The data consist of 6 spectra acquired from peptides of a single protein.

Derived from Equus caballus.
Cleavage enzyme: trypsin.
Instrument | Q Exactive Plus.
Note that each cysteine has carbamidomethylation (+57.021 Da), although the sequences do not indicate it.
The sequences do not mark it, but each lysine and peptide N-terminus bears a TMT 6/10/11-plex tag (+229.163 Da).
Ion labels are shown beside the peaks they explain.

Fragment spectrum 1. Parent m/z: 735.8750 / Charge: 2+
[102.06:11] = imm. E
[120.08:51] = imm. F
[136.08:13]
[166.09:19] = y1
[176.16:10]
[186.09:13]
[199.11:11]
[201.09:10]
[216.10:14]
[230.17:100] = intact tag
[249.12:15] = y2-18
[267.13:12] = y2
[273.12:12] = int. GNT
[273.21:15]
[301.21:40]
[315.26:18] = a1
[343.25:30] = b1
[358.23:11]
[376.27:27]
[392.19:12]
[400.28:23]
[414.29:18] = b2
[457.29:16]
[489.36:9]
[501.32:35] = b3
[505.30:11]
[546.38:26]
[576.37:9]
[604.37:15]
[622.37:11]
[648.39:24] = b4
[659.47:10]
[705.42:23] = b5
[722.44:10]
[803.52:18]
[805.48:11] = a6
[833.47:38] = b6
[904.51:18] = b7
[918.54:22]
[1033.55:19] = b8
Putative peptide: LASFGQAEGNTF
ID confidence: confident

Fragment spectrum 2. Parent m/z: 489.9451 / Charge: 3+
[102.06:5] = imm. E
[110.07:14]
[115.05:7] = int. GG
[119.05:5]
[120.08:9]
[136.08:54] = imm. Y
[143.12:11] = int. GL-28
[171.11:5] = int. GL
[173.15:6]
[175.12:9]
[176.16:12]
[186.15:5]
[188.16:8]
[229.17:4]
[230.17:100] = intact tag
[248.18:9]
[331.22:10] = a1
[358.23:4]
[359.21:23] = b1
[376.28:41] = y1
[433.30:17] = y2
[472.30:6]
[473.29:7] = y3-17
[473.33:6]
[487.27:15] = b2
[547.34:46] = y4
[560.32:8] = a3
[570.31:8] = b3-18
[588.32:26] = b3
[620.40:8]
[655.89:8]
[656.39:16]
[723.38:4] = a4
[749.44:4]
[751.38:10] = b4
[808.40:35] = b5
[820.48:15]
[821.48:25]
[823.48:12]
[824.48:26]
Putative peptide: EQTYGLGGGK
ID confidence: confident

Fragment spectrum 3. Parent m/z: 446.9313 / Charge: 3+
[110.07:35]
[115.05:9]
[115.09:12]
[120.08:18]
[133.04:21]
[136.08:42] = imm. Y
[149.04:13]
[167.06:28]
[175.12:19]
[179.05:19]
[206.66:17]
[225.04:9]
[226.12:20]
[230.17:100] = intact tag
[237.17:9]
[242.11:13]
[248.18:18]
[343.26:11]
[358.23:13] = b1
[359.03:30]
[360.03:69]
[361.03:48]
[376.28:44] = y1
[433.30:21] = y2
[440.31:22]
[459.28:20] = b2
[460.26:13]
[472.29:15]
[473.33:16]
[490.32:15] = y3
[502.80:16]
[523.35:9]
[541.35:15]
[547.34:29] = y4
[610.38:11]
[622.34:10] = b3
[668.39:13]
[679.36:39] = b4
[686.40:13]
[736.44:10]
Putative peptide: QTYGLGGGK
ID confidence: confident

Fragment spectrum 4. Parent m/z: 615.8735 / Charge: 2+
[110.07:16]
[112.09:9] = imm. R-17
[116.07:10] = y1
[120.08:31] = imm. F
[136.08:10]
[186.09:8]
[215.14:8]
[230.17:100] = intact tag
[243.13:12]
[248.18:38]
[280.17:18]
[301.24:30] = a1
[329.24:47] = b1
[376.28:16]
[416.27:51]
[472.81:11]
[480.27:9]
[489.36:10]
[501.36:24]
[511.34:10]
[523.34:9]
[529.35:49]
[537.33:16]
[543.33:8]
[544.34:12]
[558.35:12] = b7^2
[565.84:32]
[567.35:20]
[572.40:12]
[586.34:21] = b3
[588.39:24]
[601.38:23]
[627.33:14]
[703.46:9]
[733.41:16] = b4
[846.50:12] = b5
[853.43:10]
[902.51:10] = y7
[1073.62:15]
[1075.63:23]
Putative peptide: VQEFLLRP
ID confidence: confident

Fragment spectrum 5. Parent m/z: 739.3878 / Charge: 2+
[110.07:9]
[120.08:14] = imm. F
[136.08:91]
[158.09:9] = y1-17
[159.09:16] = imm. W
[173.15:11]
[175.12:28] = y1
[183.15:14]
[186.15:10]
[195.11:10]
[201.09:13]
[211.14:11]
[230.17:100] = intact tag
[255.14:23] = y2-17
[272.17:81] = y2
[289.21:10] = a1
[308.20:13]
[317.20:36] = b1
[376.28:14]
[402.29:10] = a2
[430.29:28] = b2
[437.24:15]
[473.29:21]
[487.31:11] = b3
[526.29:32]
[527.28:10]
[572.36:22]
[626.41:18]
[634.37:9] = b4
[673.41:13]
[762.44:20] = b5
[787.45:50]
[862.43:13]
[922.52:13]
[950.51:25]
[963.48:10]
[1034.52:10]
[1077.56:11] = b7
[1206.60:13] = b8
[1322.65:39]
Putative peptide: SIGFQWEEPR
ID confidence: confident

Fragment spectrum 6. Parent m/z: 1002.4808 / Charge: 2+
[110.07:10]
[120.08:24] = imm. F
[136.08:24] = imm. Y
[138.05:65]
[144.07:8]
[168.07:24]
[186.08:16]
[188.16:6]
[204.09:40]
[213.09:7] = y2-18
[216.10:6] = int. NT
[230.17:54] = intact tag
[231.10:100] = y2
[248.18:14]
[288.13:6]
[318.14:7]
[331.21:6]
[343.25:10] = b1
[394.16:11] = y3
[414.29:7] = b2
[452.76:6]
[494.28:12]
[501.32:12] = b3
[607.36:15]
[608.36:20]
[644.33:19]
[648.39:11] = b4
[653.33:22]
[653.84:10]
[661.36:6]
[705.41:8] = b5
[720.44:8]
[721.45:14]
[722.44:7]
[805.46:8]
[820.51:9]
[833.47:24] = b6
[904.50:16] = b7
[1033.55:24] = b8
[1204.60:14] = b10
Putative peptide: LASFGQAEGNTFSAYPD
ID confidence: confident

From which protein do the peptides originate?
Jacalin-type lectin domain-containing protein (A0A3Q2I8J7).

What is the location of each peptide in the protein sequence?
EQTYGLGGGK (63-72), QTYGLGGGK (64-72), VQEFLLRP (120-127), LASFGQAEGNTF (154-165), LASFGQAEGNTFSAYPD (154-170), SIGFQWEEPR (190-199).

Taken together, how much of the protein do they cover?
45 of its 216 residues (21%).